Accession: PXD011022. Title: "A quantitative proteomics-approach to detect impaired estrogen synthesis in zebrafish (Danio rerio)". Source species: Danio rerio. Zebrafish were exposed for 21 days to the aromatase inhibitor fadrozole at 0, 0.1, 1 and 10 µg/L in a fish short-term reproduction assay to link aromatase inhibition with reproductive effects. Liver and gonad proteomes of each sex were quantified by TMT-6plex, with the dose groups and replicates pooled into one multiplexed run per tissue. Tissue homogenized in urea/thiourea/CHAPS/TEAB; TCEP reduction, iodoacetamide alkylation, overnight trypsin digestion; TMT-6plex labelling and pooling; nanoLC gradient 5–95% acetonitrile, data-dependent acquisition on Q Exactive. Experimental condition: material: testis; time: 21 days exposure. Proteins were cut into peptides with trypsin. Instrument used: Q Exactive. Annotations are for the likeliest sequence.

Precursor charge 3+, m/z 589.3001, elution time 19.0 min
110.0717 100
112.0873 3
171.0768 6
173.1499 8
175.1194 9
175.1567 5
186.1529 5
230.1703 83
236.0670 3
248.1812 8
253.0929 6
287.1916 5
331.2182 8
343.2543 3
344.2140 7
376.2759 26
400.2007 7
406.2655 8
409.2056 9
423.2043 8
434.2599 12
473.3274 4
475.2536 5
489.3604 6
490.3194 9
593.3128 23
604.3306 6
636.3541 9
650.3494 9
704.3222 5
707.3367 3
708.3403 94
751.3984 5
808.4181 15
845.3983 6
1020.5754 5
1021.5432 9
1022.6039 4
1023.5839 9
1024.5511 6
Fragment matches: y1 +K[TMT6plex] = 376.2759, y2 +N = 490.3194, y3 +C[Carbamidomethyl] = 650.3494, y4 +T = 751.3984, y5 +G = 808.4181, b1 +[TMT6plex]-T = 331.2182, b3 +FD = 593.3128, b4 +D = 708.3403, b5 +H = 845.3983, b5++ = 423.2043, DH internal = 253.0929, imm. H = 110.0717, cleaved tag = 230.1703
ID: [TMT6plex]-TFDDHLGTC[Carbamidomethyl]NK[TMT6plex], firm, 99%
Formula: C70[13C]8H122N18[15N]2O24S; Backbone bonds with an ion: 9 of 10; Species: Danio rerio; Measured neutral mass: 1764.878 Da; Residues whose order the peaks leave open: F2-D3